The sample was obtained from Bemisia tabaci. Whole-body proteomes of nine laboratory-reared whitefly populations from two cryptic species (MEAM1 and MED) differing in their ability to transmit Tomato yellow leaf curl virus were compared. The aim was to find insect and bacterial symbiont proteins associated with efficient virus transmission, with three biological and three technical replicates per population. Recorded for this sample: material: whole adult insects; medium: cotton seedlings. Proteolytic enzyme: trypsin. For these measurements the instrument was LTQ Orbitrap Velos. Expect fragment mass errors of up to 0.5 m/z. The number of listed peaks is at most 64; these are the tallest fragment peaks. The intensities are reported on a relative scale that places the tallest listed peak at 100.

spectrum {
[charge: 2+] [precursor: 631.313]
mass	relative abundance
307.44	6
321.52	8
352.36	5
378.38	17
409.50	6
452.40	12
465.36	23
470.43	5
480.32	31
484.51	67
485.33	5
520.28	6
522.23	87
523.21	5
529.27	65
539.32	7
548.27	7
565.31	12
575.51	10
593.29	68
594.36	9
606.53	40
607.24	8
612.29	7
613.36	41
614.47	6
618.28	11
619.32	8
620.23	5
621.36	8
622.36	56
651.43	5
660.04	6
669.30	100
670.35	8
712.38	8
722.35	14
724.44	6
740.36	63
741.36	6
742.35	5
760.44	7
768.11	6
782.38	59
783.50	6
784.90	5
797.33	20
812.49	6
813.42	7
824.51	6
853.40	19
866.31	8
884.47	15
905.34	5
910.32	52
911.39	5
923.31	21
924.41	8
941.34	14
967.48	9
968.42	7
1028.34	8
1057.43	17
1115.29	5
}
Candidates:
  GFFGALFGSGSSK (near certain, 99%)
Calculated monoisotopic mass: 1260.6139 Da
Cleavages seen: 10 of 12
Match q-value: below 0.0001
Protein: Alpha-soluble NSF attachment protein (BEMITA_LOCUS9372, A0A9P0AD84)
Residues: 69-81
Organism: Bemisia tabaci
Neutral mass: 1260.611 Da
Residues whose order the peaks leave open: G1-F2, S12-K13
Fragment ions: y4 (378.38), y5 (465.36), y6 (522.23), y7 (669.30), y8 (782.38), y9 (853.40), y10 (910.32), y11 (1057.43), y11²⁺ (529.27), b5 (480.32), b6 (593.29), b7 (740.36), b8 (797.33), b9 (884.47), b10 (941.34), b11 (1028.34), y7-H2O (651.43), b7-H2O (722.35), b9-H2O (866.31), b10-H2O (923.31), a5 (452.40), a6 (565.31), a7 (712.38), precursor-H2O²⁺ (622.36), y6 M+1 (523.21), b6 M+1 (594.36), y7 M+1 (670.35), b7 M+1 (741.36), y8 M+1 (783.50), y10 M+1 (911.39), b10-H2O M+1 (924.41)